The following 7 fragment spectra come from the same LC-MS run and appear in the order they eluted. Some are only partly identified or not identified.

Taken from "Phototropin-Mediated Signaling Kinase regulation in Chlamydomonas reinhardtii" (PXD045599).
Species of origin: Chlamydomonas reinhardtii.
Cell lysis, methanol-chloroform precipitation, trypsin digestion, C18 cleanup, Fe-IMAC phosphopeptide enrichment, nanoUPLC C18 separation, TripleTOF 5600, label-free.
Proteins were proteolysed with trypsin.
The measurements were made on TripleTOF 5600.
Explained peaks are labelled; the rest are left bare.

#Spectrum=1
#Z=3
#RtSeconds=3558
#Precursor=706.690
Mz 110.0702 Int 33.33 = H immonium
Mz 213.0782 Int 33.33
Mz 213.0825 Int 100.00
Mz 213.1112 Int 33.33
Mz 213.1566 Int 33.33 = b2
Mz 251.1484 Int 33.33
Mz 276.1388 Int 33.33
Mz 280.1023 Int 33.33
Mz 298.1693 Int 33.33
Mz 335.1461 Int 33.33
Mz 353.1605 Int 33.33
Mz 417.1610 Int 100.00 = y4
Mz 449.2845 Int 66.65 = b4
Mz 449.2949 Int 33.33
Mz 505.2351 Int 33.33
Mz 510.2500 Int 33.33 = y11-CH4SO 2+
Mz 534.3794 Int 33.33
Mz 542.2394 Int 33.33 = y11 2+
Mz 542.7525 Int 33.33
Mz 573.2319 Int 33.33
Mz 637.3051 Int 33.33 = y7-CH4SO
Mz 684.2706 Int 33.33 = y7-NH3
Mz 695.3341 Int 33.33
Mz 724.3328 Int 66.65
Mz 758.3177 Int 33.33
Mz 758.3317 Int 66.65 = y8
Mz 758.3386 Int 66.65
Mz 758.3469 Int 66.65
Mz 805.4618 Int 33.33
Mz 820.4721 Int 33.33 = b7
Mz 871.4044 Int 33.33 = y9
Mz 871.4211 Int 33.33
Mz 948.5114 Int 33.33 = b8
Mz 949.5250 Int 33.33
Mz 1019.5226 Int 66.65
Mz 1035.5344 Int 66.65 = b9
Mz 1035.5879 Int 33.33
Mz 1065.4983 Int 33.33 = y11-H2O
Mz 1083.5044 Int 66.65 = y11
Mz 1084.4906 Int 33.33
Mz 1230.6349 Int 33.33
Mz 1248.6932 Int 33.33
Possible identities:
- VLVHIEEQSPDIGQGVHGM[Oxidation]G - 0.90
Calculated monoisotopic mass: 2117.0212 Da; Intensity explained: 39%; From protein: S-adenosylmethionine synthase (METM, A8HYU5); Protein's organism: Chlamydomonas reinhardtii; Cleavage: one end was not made by the enzyme; Stretches of unproven order: V1-L2, V3-H4, I5-E7, P10-D11, G13-V16, H17-G20

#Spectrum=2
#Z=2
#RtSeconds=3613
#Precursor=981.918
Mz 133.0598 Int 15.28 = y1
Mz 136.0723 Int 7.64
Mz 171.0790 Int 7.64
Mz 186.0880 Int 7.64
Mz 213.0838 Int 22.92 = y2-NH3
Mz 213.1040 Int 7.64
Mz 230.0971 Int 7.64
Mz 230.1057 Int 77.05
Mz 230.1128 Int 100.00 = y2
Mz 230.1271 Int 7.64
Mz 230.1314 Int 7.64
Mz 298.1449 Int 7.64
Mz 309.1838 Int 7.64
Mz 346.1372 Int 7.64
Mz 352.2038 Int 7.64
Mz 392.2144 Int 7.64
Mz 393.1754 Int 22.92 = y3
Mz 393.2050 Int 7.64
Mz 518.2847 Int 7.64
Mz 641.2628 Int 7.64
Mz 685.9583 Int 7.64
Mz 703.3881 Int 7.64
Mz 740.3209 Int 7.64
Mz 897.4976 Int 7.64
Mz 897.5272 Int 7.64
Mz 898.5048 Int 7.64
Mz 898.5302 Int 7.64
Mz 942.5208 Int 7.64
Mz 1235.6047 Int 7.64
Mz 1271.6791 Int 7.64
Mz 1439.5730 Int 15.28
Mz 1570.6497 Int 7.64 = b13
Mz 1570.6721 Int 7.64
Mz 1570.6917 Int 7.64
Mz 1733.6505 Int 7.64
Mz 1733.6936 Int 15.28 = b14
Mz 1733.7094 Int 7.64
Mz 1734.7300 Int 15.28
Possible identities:
- ESEWHATQDEEDIYPN - 0.60

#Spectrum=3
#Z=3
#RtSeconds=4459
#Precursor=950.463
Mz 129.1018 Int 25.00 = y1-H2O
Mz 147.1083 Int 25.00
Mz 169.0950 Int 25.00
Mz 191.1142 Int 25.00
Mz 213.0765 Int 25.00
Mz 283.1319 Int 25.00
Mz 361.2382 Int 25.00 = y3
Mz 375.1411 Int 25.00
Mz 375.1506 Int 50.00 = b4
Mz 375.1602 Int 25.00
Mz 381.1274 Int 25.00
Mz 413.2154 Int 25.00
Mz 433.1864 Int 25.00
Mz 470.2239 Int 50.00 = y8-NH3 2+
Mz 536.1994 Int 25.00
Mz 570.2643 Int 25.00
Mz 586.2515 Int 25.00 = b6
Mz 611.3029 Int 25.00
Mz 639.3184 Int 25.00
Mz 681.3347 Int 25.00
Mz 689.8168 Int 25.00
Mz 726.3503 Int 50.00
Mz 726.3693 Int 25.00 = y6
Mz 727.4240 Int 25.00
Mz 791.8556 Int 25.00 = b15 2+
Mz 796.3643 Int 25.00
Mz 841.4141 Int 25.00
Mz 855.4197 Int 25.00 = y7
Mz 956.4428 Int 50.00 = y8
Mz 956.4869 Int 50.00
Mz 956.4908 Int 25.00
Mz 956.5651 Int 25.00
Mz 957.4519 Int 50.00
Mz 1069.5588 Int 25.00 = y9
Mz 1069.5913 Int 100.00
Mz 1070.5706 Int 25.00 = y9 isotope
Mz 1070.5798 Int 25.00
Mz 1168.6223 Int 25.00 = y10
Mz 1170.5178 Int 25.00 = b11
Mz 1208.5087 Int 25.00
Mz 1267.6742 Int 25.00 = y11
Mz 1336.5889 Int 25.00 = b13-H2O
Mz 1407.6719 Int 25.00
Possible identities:
- TSADPNPDEKDPSVEVVLTESDYTLK - 0.90
Calculated monoisotopic mass: 2848.3502 Da; Intensity explained: 35%; Cleavage: one end was not made by the enzyme; Stretches of unproven order: T1-D4, P5-N6, P7-D11, P12-E15, S21-Y23, T24-K26

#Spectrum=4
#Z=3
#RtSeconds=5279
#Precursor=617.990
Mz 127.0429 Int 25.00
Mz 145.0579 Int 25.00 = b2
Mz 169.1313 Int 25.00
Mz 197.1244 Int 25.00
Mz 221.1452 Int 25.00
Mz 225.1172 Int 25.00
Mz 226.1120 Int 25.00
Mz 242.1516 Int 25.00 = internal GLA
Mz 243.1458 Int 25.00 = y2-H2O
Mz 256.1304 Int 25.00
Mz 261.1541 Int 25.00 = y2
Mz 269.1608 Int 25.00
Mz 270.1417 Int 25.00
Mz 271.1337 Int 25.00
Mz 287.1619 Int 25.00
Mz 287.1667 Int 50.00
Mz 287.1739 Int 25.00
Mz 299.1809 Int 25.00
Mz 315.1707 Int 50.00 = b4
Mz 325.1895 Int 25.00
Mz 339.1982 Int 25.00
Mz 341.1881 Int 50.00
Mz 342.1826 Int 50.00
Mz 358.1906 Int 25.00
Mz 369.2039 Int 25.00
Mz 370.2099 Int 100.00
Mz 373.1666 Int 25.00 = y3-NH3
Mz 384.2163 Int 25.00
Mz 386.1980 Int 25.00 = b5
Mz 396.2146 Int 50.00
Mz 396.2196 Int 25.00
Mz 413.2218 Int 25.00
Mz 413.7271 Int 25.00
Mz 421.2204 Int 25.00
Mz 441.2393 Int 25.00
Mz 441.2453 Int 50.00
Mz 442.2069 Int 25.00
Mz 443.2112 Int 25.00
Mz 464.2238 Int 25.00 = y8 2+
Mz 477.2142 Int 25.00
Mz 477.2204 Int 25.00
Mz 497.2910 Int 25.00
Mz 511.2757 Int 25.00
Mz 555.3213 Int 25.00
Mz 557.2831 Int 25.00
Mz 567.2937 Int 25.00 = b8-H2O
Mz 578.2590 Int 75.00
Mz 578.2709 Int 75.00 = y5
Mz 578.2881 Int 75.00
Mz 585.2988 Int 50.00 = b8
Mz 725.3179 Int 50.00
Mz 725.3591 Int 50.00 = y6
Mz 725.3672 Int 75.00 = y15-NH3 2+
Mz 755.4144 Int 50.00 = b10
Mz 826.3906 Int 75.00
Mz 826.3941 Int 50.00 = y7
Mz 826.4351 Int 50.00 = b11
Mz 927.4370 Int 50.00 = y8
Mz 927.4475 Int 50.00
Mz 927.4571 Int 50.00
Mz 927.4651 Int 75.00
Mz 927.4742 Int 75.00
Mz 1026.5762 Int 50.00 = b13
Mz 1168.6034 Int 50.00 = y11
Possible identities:
- GSGLAGAAVAAVTTFTSENK - 0.99
Calculated monoisotopic mass: 1850.9374 Da; Intensity explained: 33%; From protein: Uncharacterized protein (CHLRE_13g573400v5, A8HSV0); Protein's organism: Chlamydomonas reinhardtii; Cleavage: one end was not made by the enzyme; Stretches of unproven order: G1-S2, G3-L4, G6-A8, T16-E18, N19-K20

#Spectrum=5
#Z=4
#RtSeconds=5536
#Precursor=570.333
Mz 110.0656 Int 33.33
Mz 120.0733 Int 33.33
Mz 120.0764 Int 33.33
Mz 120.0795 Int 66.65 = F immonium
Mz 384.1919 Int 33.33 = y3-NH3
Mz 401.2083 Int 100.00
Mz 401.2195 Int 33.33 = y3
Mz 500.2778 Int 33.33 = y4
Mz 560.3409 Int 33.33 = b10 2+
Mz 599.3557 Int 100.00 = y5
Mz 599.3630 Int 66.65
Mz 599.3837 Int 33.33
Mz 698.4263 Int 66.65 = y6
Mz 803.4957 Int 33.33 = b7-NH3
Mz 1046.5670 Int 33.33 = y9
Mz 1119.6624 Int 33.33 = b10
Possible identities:
- KIQVHTLLDALNSFVVVPER - 0.90
Calculated monoisotopic mass: 2277.2845 Da; Intensity explained: 61%; Cleavage: one end was not made by the enzyme; Stretches of unproven order: K1-A10, N12-F14, P18-R20

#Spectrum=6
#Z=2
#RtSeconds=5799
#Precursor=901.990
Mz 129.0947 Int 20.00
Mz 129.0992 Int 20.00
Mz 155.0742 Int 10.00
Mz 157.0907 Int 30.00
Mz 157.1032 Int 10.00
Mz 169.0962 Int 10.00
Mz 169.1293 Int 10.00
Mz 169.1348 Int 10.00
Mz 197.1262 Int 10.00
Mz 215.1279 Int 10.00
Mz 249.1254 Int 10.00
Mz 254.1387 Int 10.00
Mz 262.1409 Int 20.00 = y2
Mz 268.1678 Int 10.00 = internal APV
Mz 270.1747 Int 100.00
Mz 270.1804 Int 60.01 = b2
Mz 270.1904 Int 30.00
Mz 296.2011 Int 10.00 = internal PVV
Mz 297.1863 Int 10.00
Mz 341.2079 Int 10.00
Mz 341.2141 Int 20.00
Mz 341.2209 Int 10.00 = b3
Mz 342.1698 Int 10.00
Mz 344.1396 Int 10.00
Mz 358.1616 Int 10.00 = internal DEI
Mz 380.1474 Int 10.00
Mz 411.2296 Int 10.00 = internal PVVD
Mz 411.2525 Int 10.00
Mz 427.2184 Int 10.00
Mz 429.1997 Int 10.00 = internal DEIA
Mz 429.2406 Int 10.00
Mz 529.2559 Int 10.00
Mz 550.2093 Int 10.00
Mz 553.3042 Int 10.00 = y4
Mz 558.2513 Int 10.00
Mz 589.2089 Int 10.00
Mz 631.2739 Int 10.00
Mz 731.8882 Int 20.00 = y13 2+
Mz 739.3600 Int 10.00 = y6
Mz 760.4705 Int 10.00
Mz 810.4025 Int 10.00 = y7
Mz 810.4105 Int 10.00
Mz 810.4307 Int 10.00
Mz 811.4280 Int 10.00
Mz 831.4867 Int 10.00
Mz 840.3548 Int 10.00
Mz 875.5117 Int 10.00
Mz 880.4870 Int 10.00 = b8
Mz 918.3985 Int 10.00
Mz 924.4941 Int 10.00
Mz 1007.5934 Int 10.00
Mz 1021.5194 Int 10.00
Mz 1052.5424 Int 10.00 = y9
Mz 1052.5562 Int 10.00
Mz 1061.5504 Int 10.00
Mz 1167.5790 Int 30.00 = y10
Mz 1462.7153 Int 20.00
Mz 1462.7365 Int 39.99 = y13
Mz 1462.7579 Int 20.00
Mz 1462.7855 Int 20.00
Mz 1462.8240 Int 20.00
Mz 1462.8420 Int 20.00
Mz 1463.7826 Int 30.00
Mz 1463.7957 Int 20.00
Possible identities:
- [Carbamyl]-IIAPVVDEIAGEYKDK - 0.80

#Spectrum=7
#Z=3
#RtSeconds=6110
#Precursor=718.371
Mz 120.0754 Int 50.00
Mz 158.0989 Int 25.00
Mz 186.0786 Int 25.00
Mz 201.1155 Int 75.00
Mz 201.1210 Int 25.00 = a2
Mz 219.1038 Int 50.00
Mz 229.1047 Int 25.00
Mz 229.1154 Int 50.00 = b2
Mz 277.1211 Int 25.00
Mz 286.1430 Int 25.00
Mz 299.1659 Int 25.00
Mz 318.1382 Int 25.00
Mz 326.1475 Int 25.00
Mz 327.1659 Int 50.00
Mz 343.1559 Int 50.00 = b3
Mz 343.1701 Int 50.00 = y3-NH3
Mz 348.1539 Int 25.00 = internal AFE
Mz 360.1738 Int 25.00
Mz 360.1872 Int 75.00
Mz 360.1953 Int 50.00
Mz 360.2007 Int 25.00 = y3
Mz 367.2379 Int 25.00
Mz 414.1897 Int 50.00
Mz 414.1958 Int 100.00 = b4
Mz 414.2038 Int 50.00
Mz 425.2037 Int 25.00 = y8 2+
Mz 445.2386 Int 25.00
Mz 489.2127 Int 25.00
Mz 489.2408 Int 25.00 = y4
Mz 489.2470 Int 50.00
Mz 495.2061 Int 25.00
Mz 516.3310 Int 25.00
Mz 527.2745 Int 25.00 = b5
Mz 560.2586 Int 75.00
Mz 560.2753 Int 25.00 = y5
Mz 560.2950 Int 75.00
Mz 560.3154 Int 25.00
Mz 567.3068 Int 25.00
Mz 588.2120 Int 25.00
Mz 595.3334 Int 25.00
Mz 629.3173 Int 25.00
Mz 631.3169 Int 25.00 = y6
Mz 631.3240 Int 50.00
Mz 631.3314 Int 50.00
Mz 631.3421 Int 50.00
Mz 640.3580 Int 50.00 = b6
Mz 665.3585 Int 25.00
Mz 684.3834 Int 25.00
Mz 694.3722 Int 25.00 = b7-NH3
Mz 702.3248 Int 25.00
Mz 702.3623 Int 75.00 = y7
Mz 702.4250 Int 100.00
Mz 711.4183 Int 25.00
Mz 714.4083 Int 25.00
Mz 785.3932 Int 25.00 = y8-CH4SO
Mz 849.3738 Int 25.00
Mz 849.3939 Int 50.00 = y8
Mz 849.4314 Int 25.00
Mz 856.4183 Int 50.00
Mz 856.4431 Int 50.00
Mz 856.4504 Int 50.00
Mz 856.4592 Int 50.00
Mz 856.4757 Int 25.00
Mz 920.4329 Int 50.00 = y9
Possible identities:
- DLNALLAFEFVAM[Oxidation]AAAEGQR - 0.99
Calculated monoisotopic mass: 2152.0623 Da; Intensity explained: 29%; Cleavage: one end was not made by the enzyme; Stretches of unproven order: D1-L2, A7-V11, G18-R20